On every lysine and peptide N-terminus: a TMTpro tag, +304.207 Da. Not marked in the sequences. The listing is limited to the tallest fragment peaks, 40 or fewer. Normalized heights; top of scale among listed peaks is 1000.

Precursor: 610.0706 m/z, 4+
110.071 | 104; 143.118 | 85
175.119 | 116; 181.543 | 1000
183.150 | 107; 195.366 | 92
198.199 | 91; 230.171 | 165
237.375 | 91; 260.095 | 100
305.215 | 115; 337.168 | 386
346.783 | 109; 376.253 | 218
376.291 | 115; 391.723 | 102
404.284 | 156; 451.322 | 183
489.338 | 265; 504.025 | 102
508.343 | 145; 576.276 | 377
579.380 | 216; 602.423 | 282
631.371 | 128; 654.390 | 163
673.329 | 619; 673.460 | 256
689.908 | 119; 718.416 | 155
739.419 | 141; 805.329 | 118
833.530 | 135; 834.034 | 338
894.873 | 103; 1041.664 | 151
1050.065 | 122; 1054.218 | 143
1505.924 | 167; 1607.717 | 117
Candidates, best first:
1. ALLAPLASHEAGEAEPGSQER	0.99
PTMs: only the fixed ones; Monoisotopic mass: 2436.2570 Da; Explained intensity: 43%; Source protein: Kinesin light chain 2 (Klc2, O88448); Species: Mus musculus; Observed mass: 2436.253 Da; Residues the ladder does not order: P5-S8, H9-E10, E13-E15, G17-E20
Marked peaks:
175.119 → y1+
576.276 → y5+
673.329 → y6+
337.168 → y6++
376.253 → b1+
489.338 → b2+
602.423 → b3+
673.460 → b4+
1041.664 → b8+
654.390 → b10++
689.908 → b11++
718.416 → b12++
110.071 → imm. H
305.215 → intact tag

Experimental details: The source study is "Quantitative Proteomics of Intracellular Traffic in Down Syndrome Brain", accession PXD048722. Species of origin: Mus musculus. Sample details: strain: Ts65Dn x B6C3F1 offspring; material: cerebral cortex synaptic fraction; extract: Triton-insoluble synaptic fraction. The digesting enzyme was trypsin. Instrument: Orbitrap Fusion.